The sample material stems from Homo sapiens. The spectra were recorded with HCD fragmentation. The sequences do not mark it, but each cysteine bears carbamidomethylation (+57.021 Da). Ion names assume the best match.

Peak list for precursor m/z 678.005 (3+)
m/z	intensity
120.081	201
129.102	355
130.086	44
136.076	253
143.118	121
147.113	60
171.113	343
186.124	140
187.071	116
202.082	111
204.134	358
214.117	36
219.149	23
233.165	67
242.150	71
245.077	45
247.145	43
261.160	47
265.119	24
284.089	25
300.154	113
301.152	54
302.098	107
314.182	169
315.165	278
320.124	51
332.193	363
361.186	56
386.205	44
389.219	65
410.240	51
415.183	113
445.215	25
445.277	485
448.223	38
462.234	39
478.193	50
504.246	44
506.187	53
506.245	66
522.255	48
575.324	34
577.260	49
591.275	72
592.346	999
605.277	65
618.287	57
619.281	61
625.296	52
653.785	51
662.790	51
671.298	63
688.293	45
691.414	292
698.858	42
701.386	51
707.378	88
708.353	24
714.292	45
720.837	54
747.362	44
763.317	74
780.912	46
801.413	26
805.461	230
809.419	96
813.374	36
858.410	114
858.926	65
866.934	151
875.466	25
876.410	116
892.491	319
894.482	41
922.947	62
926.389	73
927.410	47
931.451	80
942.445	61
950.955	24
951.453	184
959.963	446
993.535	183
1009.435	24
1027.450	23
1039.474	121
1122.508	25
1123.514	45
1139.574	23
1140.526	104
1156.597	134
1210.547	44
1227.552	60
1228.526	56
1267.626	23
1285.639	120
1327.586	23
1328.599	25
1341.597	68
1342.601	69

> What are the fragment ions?
147.113 is y1; 204.134 is y2; 332.193 is y3; 445.277 is y4; 592.346 is y5; 691.414 is y6; 805.461 is y7; 892.491 is y8; 993.535 is y9; 1156.597 is y10; 1285.639 is y11; 707.378 is y12^2; 780.912 is y13^2; 809.419 is y14^2; 866.934 is y15^2; 931.451 is y16^2; 959.963 is y17^2; 171.113 is b2; 300.154 is b3; 415.183 is b4; 747.362 is b7; 876.410 is b8; 1039.474 is b9; 1140.526 is b10; 1227.552 is b11; 1341.597 is b12; 671.298 is b12^2; 720.837 is b13^2; 129.102 is y1-H2O; 130.086 is y1-NH3; 186.124 is y2-H2O; 314.182 is y3-H2O; 315.165 is y3-NH3; 575.324 is y5-NH3; 875.466 is y8-NH3; 1139.574 is y10-NH3; 1267.626 is y11-H2O; 698.858 is y12-NH3^2; 922.947 is y16-NH3^2; 950.955 is y17-H2O^2; 951.453 is y17-NH3^2; 1122.508 is b10-H2O; 605.277 is b11-H2O^2; 662.790 is b12-NH3^2; 143.118 is a2; 187.071 is int GE; 202.082 is int SN; 214.117 is int NV; 219.149 is int VF-CO; 233.165 is int FL-CO; 242.150 is int LQ; 245.077 is int ED; 247.145 is int VF; 261.160 is int FL; 265.119 is int YT; 284.089 is int GED-H2O; 301.152 is int SNV; 302.098 is int GED; 320.124 is int DGF; 361.186 is int NVF; 389.219 is int FLQ; 448.223 is int DGFK; 462.234 is int GFKE; 522.255 is int KEYT; 120.081 is immonium F; 136.076 is immonium Y; 1342.601 is b12 isotope

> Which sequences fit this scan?
LGEDGFKEYTSNVFLQGK, probability 0.99

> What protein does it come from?
Mitochondrial genome maintenance exonuclease 1 (MGME1, Q9BQP7), residues 160 to 177.